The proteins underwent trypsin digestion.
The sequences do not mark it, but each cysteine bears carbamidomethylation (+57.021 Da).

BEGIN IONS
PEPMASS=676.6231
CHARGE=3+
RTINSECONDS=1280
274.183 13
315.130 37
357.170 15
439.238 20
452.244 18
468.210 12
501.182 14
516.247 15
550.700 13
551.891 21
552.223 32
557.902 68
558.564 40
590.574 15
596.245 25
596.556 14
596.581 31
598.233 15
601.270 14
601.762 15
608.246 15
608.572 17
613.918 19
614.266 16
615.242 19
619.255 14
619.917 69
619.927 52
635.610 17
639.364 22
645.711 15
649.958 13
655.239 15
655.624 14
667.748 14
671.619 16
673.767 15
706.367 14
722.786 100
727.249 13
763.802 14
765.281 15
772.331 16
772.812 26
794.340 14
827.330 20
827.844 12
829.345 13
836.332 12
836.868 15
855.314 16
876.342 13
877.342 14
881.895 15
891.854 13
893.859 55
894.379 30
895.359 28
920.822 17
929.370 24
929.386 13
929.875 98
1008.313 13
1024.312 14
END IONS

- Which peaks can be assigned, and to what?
  y11(2+): 722.786
y15(3+): 619.917
y14(2+): 893.859
int ADQ: 315.130
y15(2+): 929.370
y5: 639.364
b7: 827.330
y12(2+): 772.331
b4: 357.170
y10(2+): 601.270
y12-NH3(2+): 763.802
y2: 274.183
y13-NH3(2+): 827.844
y13(2+): 836.332
b5-NH3: 468.210

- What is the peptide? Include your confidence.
  - AVADQVY(+79.97)GDQDM(+15.99)HEVVR (99%)